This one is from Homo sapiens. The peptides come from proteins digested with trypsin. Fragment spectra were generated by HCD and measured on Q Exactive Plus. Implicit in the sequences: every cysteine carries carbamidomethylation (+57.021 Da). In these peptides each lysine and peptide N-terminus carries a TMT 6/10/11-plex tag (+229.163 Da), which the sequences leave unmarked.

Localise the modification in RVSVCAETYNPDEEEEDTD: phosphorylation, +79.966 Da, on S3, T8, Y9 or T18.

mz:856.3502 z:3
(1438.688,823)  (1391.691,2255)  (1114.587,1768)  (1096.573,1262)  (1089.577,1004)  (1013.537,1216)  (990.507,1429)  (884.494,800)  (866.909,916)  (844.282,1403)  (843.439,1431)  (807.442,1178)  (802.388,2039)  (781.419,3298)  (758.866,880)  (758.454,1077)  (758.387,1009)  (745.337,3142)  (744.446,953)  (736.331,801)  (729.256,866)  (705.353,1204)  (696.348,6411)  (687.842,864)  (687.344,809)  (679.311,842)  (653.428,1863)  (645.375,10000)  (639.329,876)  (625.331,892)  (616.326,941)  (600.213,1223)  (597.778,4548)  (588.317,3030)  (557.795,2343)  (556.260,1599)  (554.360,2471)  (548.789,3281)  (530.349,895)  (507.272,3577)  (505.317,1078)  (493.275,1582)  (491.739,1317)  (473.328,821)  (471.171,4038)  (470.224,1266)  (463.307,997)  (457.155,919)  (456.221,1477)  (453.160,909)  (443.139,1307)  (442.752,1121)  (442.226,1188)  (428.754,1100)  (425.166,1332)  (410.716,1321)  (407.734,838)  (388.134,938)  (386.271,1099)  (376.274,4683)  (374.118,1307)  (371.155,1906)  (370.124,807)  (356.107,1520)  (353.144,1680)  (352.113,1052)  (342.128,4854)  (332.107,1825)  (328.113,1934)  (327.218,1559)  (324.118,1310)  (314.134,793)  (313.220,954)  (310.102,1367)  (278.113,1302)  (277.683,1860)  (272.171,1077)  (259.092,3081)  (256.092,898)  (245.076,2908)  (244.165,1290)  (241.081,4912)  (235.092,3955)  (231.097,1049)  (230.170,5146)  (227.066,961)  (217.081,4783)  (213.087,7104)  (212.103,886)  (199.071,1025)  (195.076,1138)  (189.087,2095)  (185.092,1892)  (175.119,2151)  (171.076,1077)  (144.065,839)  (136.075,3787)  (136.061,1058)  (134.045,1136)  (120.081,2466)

Localization to S3 is in line with b5^2 at 456.221, b6^2 at 491.739 and b7^2 at 556.260; localization to T8 is not. Evidence: b5^2 at 456.221, b6^2 at 491.739 and b7^2 at 556.260. Fits S3. Does not fit Y9. S3 fits y2 at 235.092, b7^2 at 556.260 and b10^2 at 745.337; the alternative, T18, fails to. Modified at S3: RVS[Phospho]VCAETYNPDEEEEDTD.

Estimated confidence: confident
Fragment matches: y1 (134.045), y2 (235.092), b1 (386.271), b5^2 (456.221), b6^2 (491.739), b7^2 (556.260), b10^2 (745.337), y2-H2O (217.081), y3-H2O (332.107), b3-H3PO4 (554.360), b3-H3PO4^2 (277.683), b4-H3PO4 (653.428), b4-H3PO4^2 (327.218), b6-H3PO4 (884.494), b6-H3PO4^2 (442.752), b7-H3PO4 (1013.537), b7-H3PO4^2 (507.272), b8-H3PO4 (1114.587), b8-H3PO4^2 (557.795), b8-H2O^2 (597.778), b9-H3PO4^2 (639.329), b9-H2O^2 (679.311), b10-H3PO4 (1391.691), b10-H3PO4^2 (696.348), b10-H2O^2 (736.331), b12-H3PO4^2 (802.388), b13-H3PO4^2 (866.909), int(PDE-H2O) (324.118), int(PDE) (342.128), int(DEE-H2O) (356.107), int(EEE-H2O) (370.124), int(DEE) (374.118), int(EEE) (388.134), int(PDEE) (471.171), int(PDEEE) (600.213), int(PDEEEE) (729.256), imm. Y (136.075), whole tag (230.170)